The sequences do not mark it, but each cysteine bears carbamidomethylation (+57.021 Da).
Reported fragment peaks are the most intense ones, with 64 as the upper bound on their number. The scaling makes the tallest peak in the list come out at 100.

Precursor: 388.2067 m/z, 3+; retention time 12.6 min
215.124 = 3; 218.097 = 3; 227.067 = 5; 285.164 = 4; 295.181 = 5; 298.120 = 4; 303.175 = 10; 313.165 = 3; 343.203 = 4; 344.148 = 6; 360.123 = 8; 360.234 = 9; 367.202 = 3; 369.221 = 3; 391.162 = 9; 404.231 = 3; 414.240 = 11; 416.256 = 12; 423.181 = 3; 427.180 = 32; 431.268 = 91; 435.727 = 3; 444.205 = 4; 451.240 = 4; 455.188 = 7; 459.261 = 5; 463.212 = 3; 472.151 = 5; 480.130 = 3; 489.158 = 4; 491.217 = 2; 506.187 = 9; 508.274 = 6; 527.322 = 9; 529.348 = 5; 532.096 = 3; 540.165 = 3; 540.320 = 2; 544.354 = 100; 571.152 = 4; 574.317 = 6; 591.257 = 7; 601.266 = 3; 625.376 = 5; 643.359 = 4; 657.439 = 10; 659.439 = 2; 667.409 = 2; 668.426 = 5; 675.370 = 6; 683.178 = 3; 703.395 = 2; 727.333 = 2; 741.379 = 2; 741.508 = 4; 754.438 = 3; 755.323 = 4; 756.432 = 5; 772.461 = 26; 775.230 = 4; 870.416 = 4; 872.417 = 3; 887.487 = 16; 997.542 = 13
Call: FQDDILAGRK
Posterior probability: 90%
Elemental formula: C51H83N15O16
Calculated mass: 1161.6142 Da
Mass error: -13.7 ppm
Matched intensity: 59%
Bond coverage: 7 of 9
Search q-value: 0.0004
Ions assigned:
544.354 → y5
431.268 → y4
772.461 → y7
887.487 → y8
997.542 → y9-H2O
414.240 → y4-NH3
657.439 → y6
360.234 → y3
527.322 → y5-NH3
506.187 → b4
391.162 → b3
508.274 → y9++
489.158 → b4-NH3
285.164 → int. AGR
343.203 → y3-NH3
601.266 → b5-H2O

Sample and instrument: Digestion was done with trypsin. Spectrometer: timsTOF Pro.